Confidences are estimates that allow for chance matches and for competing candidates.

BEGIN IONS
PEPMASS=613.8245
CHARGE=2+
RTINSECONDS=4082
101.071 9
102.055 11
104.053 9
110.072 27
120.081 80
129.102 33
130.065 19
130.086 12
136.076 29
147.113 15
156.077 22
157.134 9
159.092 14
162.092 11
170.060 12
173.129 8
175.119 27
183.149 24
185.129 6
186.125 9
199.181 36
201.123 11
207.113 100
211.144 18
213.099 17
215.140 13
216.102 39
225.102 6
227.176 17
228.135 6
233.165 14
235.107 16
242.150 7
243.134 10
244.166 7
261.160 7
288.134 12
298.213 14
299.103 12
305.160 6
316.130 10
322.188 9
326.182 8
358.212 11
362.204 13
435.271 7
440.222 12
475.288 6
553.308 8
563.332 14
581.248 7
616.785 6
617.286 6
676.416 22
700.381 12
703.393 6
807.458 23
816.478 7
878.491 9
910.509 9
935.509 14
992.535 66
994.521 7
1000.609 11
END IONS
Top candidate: SFGGAMLQLFR (confidence 99%)
Mods: none | Chemical formula: C56H87N15O14S | Calculated monoisotopic mass: 1225.6278 Da | Precursor error: +5.4 ppm | Intensity explained: 39% | Backbone bonds with an ion: 9 of 10 | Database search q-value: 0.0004 | Measured neutral mass: 1225.634 Da | Residues whose order the peaks leave open: S1-F2
Ion assignments: 101.071 -> imm(Q), 104.053 -> imm(M), 120.081 -> imm(F), 175.119 -> y1, 207.113 -> a2, 235.107 -> b2, 305.160 -> y2-NH3, 322.188 -> y2, 435.271 -> y3, 563.332 -> y4, 676.416 -> y5, 807.458 -> y6, 878.491 -> y7, 935.509 -> y8, 992.535 -> y9

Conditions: Source species: Drosophila melanogaster. Sample details: strain: w1118; material: ovary; genotype: wild type (control); time: 3-5 days old; treatment: Nxf3 immunoprecipitation; extract: anti-Nxf3 immunoprecipitate, on-bead trypsin digest. Protein digestion was performed with trypsin. These are HCD spectra acquired on Q Exactive HF.